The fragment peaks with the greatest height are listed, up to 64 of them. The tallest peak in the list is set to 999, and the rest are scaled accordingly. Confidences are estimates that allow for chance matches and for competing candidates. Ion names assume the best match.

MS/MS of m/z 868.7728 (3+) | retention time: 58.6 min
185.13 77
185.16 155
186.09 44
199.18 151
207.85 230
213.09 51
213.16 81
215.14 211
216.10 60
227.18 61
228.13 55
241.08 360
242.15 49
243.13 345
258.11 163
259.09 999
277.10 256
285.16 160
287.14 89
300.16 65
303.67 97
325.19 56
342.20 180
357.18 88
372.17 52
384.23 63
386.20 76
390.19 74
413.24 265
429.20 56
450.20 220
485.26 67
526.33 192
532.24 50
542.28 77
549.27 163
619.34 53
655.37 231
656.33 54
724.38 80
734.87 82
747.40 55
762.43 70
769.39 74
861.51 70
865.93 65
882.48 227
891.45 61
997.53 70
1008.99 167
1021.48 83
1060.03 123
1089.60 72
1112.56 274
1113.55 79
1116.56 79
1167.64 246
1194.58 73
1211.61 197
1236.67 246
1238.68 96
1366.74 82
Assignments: 277.10 -> y2 +EE, 227.18 -> b2 +LL, 342.20 -> b3 +D, 413.24 -> b4 +A, 526.33 -> b5 +L, 655.37 -> b6 +E, 997.53 -> b9 +NLD, 1211.61 -> b11 +DV, 259.09 -> y2-H2O, 1194.58 -> b11-NH3, 199.18 -> a2, 285.16 -> internal NAV, 287.14 -> internal TNA, 300.16 -> internal LDA, 357.18 -> internal LEN, 386.20 -> internal TNAV, 429.20 -> internal DALE, 450.20 -> internal YTNA
Possible sequences: {"LLDALENLDDVQEVYTNAVIVEE": "firm"}
Mods: none
Monoisotopic mass: 2603.2854 Da
Precursor mass error: +4.3 ppm
Share of listed intensity explained: 41%
Bonds covered: 8 of 22
Source protein: Probable transcriptional regulatory protein DM43_5107 (DM43_5107, A0AA88Z454)
Neutral mass: 2603.297 Da
Stretches of unproven order: N7-D9, D10-V11, Q12-V21

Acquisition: The sample was obtained from Burkholderia sp. H5.7(2011). Sample conditions: strain: SRS-46; genome: SAMN08567954; material: cells; treatment: untreated (no uranium); dose: 0 µM uranium; time: 1 day; medium: 4 M medium with 0.04% yeast extract. Protease for the digest: trypsin. What were the spectra measured on? Q Exactive.